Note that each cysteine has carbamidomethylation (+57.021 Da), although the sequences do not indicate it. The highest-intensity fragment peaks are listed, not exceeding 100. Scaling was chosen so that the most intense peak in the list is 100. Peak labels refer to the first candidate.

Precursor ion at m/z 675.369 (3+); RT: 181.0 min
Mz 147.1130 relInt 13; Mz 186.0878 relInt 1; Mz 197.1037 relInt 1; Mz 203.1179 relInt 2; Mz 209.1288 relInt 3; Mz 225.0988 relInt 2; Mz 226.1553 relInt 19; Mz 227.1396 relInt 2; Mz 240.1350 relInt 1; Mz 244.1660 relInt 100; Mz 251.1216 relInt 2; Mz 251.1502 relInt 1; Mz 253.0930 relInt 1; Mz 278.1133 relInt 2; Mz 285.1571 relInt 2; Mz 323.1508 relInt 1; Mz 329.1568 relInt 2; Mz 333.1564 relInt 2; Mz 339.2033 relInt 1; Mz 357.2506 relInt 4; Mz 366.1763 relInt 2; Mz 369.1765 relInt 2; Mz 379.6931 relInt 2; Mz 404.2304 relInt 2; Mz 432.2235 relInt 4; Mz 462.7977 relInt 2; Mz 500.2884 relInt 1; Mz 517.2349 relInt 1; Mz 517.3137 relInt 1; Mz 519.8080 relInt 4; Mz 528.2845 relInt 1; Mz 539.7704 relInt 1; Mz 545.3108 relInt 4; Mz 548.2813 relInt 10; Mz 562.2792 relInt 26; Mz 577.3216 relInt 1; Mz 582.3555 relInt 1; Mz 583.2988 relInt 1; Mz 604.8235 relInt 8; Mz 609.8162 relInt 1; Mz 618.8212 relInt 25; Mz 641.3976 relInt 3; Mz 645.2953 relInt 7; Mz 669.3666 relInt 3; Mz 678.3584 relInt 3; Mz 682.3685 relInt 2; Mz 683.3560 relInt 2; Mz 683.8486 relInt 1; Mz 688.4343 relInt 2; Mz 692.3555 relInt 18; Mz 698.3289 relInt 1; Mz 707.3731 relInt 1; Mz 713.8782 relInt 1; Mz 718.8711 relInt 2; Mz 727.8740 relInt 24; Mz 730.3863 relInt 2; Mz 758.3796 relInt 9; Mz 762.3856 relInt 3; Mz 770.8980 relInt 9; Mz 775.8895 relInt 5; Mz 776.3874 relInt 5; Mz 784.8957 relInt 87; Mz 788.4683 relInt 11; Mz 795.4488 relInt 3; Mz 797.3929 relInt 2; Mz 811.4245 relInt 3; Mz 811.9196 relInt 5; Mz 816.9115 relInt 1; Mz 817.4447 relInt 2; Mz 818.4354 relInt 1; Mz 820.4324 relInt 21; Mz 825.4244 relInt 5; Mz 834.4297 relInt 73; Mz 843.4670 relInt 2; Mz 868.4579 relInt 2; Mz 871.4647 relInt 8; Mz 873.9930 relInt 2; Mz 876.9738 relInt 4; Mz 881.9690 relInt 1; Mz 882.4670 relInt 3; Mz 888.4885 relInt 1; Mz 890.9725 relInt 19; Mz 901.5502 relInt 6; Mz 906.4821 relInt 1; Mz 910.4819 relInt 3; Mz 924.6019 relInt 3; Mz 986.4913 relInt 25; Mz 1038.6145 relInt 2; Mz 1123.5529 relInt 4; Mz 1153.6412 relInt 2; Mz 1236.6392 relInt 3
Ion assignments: 147.1130 is y1 | 244.1660 is y2 | 357.2506 is y3 | 641.3976 is y6 | 788.4683 is y7 | 901.5502 is y8 | 1038.6145 is y9 | 519.8080 is y9^2 | 1153.6412 is y10 | 577.3216 is y10^2 | 329.1568 is b3 | 517.2349 is b5 | 645.2953 is b6 | 323.1508 is b6^2 | 758.3796 is b7 | 379.6931 is b7^2 | 871.4647 is b8 | 986.4913 is b9 | 1123.5529 is b10 | 562.2792 is b10^2 | 1236.6392 is b11 | 618.8212 is b11^2 | 692.3555 is b12^2 | 727.8740 is b13^2 | 784.8957 is b14^2 | 834.4297 is b15^2 | 890.9725 is b16^2 | 226.1553 is y2-H2O | 227.1396 is y2-NH3 | 197.1037 is b2-NH3 | 609.8162 is b11-H2O^2 | 683.3560 is b12-H2O^2 | 683.8486 is b12-NH3^2 | 718.8711 is b13-H2O^2 | 775.8895 is b14-H2O^2 | 776.3874 is b14-NH3^2 | 825.4244 is b15-H2O^2 | 881.9690 is b16-H2O^2 | 882.4670 is b16-NH3^2 | 730.3863 is a7 | 843.4670 is a8 | 669.3666 is parent-H2O^3 | 186.0878 is int(AN) | 225.0988 is int(DH-CO) | 251.1502 is int(HL) | 253.0930 is int(DH) | 285.1571 is int(ANV) | 333.1564 is int(FAN) | 366.1763 is int(LDH) | 432.2235 is int(FANV)
Interpretation: GRDSTQLLDHLFANVIPK
Posterior probability: 0.99
Could also be: none found
Calculated mass: 2023.0851 Da
Share of listed intensity explained: 82%
From protein: Dimethylglycine dehydrogenase, mitochondrial (Dmgdh, Q9DBT9)
Position in protein: 537-554
Taxon: Mus musculus
Precursor neutral mass: 2023.085 Da

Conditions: The biological material was derived from Mus musculus. Conditions of this sample: material: primary hepatocytes; genotype: liver-specific Cluh knockout. Enzyme: trypsin. Spectra were acquired by HCD fragmentation; the instrument was Q Exactive.